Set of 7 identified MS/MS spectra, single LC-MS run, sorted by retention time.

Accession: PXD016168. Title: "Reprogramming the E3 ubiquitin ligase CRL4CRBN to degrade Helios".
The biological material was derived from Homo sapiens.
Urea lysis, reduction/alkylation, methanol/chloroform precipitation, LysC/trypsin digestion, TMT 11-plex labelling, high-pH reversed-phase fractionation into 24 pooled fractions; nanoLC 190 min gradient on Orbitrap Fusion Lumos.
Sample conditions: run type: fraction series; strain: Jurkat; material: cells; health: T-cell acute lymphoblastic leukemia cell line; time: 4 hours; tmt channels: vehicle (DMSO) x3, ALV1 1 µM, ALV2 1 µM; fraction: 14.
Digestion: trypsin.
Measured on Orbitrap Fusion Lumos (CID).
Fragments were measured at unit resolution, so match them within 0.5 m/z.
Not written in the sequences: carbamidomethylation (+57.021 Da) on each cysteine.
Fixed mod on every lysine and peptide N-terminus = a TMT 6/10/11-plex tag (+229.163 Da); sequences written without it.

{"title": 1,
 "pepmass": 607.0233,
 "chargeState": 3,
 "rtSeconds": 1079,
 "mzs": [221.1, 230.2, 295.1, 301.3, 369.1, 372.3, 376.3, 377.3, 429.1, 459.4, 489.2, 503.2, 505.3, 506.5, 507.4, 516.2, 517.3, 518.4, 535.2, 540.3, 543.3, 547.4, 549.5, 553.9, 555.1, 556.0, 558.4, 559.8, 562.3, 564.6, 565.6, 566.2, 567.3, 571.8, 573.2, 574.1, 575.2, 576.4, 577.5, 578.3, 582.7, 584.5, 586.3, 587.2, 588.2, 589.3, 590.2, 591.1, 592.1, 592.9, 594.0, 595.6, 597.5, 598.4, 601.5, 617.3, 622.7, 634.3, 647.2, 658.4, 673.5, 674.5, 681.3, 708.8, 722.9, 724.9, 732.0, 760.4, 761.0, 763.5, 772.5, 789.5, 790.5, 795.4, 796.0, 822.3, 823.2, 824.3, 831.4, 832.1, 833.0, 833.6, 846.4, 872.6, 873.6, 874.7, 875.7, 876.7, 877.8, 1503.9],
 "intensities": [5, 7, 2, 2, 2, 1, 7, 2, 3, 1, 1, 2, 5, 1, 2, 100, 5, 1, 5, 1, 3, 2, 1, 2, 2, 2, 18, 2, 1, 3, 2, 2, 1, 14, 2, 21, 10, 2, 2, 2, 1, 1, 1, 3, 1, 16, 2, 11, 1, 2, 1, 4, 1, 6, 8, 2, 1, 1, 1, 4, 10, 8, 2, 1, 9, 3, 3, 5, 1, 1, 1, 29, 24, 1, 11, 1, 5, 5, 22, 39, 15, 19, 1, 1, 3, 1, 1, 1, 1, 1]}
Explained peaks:
376.3: y1
505.3: y2
673.5: y4
516.2: y5²⁺
301.3: b1
587.2: b4
789.5: b6
574.1: b7²⁺
722.9: b10²⁺
558.4: y3-H2O
564.6: y6-H2O²⁺
377.3: y1 isotope
588.2: b4 isotope
Top hit: AASQSDKPAEK 99%

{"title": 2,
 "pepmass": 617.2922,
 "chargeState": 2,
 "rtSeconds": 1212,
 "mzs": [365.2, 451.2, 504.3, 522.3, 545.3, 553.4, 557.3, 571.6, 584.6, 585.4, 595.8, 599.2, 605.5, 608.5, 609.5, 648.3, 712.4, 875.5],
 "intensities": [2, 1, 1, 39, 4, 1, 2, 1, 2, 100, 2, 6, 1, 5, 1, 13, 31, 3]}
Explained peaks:
522.3: y4
712.4: b4
875.5: b5
608.5: precursor-H2O²⁺
Top hit: YM(+15.99)GDYPSR 90%

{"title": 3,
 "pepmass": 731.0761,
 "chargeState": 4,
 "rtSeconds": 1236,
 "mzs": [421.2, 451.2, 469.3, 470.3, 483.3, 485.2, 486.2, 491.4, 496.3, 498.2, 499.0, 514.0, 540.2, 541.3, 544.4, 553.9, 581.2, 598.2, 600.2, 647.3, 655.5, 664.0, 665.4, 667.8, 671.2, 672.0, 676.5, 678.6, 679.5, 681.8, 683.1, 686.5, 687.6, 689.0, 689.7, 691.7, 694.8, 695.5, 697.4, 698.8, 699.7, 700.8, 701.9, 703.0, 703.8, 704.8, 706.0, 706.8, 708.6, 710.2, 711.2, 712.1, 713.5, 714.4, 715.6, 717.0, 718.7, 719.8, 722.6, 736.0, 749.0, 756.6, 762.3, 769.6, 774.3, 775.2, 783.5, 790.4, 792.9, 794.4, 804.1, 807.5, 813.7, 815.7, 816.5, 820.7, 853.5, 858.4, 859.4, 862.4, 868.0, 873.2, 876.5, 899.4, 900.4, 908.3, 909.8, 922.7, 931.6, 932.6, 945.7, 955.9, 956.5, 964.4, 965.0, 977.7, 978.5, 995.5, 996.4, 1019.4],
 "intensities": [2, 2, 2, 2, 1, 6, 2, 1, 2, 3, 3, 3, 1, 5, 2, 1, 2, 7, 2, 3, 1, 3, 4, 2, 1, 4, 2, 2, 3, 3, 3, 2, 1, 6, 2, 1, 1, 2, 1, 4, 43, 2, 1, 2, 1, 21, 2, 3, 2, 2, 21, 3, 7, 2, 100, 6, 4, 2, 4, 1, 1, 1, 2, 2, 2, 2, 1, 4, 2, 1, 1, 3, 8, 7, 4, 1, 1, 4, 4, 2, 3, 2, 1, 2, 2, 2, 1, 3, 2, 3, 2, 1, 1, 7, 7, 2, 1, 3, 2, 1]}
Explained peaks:
858.4: y6
995.5: y7
715.6: b6
711.2: y5-H2O
712.1: y5-H2O isotope
996.4: y7 isotope
Top hit: AAASGQPRPEM(+15.99)QCPAEHEEDM(+15.99)YR 99%

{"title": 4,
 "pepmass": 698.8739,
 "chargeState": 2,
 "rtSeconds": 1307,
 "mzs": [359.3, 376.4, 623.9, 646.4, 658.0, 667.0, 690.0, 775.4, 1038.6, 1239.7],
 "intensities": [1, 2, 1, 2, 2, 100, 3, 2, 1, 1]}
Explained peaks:
376.4: y1
1038.6: y7
646.4: b4
775.4: b5
690.0: precursor-H2O²⁺
Top hit: ESAEEM(+15.99)VK 90%

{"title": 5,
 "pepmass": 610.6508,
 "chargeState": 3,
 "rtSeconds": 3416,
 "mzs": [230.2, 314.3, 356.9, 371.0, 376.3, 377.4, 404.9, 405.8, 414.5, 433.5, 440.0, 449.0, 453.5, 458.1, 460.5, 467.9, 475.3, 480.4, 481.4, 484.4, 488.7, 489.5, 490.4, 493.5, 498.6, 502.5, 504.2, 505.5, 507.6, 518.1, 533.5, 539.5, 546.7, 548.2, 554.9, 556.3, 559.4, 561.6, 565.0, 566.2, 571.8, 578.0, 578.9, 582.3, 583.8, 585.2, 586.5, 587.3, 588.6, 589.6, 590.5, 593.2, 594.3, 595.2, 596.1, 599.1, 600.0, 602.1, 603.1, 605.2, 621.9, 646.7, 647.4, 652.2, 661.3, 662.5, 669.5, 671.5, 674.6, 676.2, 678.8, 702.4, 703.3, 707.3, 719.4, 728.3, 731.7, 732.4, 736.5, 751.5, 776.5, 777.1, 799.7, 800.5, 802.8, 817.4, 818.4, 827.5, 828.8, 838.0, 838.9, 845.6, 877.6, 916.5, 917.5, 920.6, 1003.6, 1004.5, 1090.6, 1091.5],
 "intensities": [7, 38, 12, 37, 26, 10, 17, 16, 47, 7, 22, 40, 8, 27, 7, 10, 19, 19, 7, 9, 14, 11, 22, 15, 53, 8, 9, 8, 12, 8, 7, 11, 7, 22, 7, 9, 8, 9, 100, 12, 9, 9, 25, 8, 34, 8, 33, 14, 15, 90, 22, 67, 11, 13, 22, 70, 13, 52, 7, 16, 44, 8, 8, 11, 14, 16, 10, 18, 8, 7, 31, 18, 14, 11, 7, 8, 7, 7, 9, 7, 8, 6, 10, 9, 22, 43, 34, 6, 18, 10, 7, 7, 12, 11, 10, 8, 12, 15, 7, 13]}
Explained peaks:
475.3: y4
702.4: y6
817.4: y7
916.5: y8
1003.6: y9
502.5: y9²⁺
1090.6: y10
602.1: y11²⁺
480.4: b2
314.3: b3²⁺
371.0: b4²⁺
827.5: b5
414.5: b5²⁺
507.6: b7²⁺
565.0: b8²⁺
678.8: b10²⁺
498.6: b7-H2O²⁺
481.4: b2 isotope
Top hit: LHM(+15.99)LSSVDLNGQDR 99%

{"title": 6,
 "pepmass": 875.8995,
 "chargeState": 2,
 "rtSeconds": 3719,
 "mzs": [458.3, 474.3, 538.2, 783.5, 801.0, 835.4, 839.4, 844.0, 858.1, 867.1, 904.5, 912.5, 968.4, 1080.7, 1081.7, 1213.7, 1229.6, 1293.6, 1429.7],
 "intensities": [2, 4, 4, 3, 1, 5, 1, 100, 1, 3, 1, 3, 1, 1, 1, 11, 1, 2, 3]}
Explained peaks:
538.2: y4
839.4: y6
1293.6: y10
458.3: b2
783.5: b5
912.5: b6
1213.7: b8
1429.7: b10
867.1: precursor-H2O²⁺
Top hit: NNPVEEWDSEM(+15.99)R 90%

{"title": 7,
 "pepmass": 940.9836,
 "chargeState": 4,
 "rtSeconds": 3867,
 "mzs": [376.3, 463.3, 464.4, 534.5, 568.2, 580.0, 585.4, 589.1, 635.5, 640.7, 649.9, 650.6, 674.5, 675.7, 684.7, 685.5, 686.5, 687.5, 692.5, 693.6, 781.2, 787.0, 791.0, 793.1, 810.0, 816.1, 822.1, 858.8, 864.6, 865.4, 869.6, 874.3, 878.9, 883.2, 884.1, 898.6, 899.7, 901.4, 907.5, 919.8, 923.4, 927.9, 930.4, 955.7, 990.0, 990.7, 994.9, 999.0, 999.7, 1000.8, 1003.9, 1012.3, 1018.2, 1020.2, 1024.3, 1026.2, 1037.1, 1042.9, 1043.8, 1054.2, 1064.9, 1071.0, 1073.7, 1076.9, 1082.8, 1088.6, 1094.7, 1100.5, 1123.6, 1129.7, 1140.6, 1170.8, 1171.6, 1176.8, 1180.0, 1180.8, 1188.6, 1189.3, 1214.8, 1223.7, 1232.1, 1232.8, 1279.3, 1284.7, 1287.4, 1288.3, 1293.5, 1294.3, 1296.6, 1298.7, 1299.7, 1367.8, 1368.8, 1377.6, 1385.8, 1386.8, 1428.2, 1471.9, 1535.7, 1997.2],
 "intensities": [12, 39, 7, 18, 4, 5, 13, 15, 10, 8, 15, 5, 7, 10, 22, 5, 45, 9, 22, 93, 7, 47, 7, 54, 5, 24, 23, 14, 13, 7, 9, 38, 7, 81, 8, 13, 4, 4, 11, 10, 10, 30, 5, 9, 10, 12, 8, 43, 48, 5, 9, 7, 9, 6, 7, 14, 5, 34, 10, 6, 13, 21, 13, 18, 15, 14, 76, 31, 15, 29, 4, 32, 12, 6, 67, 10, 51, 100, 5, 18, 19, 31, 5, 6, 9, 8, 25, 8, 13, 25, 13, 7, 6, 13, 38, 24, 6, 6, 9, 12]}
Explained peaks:
376.3: y1
463.3: y2
534.5: y3
635.5: y4
692.5: y5
907.5: y7
1176.8: y10
791.0: y14²⁺
883.2: y16²⁺
1003.9: y18²⁺
1054.2: y19²⁺
1082.8: y20²⁺
793.1: y22³⁺
1232.1: y23²⁺
822.1: y23³⁺
1296.6: y24²⁺
864.6: y24³⁺
1026.2: y29³⁺
585.4: b3
686.5: b4
898.6: b6
1170.8: b9
1298.7: b10
649.9: b10²⁺
1385.8: b11
999.0: b17²⁺
1293.5: b23²⁺
1377.6: b25²⁺
1535.7: b28²⁺
674.5: y5-H2O
1073.7: y20-H2O²⁺
1287.4: y24-H2O²⁺
1367.8: b11-H2O
990.0: b17-H2O²⁺
589.1: y10²⁺ or y16³⁺
464.4: y2 isotope
687.5: b4 isotope
899.7: b6 isotope
1171.6: b9 isotope
1299.7: b10 isotope
Top hit: VQQTPDGSQQSPDGTQLPSGHPLPATSQGTASK 99%